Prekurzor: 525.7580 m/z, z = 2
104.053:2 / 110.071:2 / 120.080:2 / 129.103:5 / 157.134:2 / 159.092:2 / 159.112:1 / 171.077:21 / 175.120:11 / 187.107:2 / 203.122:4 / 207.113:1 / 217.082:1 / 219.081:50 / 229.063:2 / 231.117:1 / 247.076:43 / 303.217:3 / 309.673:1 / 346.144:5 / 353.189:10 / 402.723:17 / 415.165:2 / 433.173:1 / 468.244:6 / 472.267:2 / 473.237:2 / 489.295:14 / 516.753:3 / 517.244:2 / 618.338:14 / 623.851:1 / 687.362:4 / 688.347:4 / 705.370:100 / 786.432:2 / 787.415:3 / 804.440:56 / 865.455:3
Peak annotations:
175.120  y(1) +R
303.217  y(2) +K
489.295  y(3) +W
618.338  y(4) +E
309.673  y(4)^2
705.370  y(5) +S
353.189  y(5)^2
804.440  y(6) +V
402.723  y(6)^2
468.244  y(7)^2 +M
247.076  b(2) +DM
346.144  b(3) +V
433.173  b(4) +S
472.267  y(3)-17
687.362  y(5)-18
688.347  y(5)-17
786.432  y(6)-18
787.415  y(6)-17
229.063  b(2)-18
415.165  b(4)-18
219.081  a(2)
516.753  prec-18^2
517.244  prec-17^2
159.112  int. VS-28
187.107  int. VS
203.122  int. MV-28
217.082  int. SE
231.117  int. MV
104.053  immonium M
159.092  immonium W
Assignment: DMVSEWKR, confident, 99%
Modified residues: none; Chemical formula: C45H71N13O14S; Monoisotopic mass: 1049.4964 Da; Precursor mass error: +4.8 ppm; Matched intensity: 90%; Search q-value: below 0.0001; Protein match: NADPH-dependent 7-cyano-7-deazaguanine reductase (queF, Q72DG6); Residues: 151-158; Protein's organism: Nitratidesulfovibrio vulgaris

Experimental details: Species in the dataset: Nitratidesulfovibrio vulgaris str. Hildenborough and Methanococcus maripaludis S2. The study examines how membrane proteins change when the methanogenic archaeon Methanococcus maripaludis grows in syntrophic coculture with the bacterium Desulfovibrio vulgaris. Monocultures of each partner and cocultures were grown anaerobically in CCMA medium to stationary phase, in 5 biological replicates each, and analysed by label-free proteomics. Experimental condition: material: whole cells; medium: CCMA medium, anaerobic, 37 °C; time: stationary phase. Protease: trypsin. Instrument used: Orbitrap Exploris 480. Fragmentation used: HCD.